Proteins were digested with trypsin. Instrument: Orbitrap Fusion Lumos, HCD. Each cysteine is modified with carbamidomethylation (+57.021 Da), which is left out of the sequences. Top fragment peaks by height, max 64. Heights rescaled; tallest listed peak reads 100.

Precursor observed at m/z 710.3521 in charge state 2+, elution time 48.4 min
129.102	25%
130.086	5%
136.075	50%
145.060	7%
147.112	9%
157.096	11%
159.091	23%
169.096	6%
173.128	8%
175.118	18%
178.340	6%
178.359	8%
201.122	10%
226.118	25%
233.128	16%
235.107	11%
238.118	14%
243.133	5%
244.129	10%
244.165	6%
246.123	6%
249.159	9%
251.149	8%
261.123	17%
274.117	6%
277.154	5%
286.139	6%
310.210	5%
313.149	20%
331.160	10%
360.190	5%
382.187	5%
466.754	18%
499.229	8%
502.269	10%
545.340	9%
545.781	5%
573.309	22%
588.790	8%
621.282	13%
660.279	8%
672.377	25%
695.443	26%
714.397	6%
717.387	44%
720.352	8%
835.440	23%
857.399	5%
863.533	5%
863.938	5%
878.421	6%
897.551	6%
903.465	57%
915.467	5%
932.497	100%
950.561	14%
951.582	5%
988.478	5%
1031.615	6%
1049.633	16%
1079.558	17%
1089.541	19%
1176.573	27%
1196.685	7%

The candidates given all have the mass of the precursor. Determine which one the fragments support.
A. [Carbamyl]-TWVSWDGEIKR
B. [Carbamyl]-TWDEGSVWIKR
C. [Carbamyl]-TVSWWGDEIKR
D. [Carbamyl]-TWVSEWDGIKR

[Carbamyl]-TVSWWGDEIKR, choice C. Matched ions (b and y): 5 for A, 2 for B, 10 for C and 3 for D.

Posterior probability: 0.85
Annotated peaks: 145.06 [b(1)]; 159.09 [immonium W]; 175.12 [y(1)]; 226.12 [b(2)-H2O]; 244.13 [b(2)]; 313.15 [b(3)-H2O]; 331.16 [b(3)]; 499.23 [b(4)-H2O]; 545.34 [y(4)]; 588.79 [y(9)++]; 717.39 [y(6)]; 903.47 [y(7)]; 1089.54 [y(8)]; 1176.57 [y(9)]